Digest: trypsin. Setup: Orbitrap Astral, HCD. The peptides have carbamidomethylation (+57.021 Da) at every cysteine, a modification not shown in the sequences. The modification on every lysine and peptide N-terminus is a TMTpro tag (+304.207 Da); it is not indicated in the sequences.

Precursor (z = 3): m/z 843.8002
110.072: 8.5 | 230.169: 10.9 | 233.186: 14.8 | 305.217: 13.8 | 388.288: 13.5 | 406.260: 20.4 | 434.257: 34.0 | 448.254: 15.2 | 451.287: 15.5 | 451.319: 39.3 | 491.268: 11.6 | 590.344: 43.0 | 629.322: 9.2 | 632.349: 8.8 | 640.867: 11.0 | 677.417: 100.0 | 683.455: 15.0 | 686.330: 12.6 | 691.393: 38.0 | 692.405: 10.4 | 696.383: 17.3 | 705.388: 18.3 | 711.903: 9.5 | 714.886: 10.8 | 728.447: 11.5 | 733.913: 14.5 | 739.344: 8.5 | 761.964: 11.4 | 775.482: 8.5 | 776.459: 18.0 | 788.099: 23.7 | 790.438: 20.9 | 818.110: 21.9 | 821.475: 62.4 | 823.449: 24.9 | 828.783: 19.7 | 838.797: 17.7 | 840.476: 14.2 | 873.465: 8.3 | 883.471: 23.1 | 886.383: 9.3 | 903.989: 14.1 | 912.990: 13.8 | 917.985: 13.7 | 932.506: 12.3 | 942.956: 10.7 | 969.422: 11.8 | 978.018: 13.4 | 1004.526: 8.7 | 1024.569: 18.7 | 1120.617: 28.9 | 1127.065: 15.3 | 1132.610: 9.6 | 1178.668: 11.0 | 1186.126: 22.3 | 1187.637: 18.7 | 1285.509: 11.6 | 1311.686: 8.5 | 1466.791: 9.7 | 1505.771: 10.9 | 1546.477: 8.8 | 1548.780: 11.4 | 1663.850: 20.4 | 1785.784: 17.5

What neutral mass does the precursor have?
The m/z less the proton mass (1.00728), all multiplied by 3, is 2528.379 Da.

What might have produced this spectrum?
  EKPTDTEGLEGSPEK, probability 99%

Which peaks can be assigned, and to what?
whole tag at 305.217; a1 at 406.260; b1 at 434.257; y1 at 451.319; b5²⁺ at 590.344; b6-NH3²⁺ at 632.349; b6²⁺ at 640.867; y3 at 677.417; b7-H2O²⁺ at 696.383; b7²⁺ at 705.388; b8²⁺ at 733.913; b9²⁺ at 790.438; y5 at 821.475; b11²⁺ at 883.471; b12-H2O²⁺ at 917.985; y6-H2O at 932.506; y8 at 1120.617; b8 at 1466.791; y12-H2O at 1548.780; y13 at 1663.850

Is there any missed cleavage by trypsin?
Count: 0.